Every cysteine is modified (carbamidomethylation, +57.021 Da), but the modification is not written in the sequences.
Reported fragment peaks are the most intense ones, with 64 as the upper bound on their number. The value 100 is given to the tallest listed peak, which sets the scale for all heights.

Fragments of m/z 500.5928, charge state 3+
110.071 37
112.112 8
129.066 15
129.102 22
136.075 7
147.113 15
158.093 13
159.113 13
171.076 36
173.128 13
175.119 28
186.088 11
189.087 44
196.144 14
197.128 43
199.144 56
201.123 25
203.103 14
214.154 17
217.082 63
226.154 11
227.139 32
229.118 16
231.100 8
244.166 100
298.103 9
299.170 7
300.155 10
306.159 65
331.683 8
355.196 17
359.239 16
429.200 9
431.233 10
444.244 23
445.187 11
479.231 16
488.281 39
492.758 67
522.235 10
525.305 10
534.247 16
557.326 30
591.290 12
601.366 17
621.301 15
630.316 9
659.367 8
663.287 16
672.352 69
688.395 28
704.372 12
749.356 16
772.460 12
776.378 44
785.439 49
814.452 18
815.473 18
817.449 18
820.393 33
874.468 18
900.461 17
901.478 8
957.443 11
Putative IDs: {"QISTLHAQVTDMR": "very strong"}
Mass error: +0.2 ppm
Intensity explained: 19%
Bonds covered: 7 of 12
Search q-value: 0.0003
Residues whose order the peaks leave open: Q1-L5, T10-D11
Peak assignments:
110.071	H immonium
158.093	y1-NH3+
175.119	y1+
214.154	a2+
306.159	y2+
331.683	b6-H2O++
431.233	b8-H2O++
479.231	y8++
522.235	y4+
525.305	b5-H2O+
621.301	y5+
749.356	y6+
820.393	y7+
957.443	y8+

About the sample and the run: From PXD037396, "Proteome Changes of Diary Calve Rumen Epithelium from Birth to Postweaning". Sample organism: Bos taurus. Recorded for this sample: strain: Holstein; material: rumen epithelium. The digestion used trypsin. Instrument and fragmentation method: Q Exactive HF, HCD.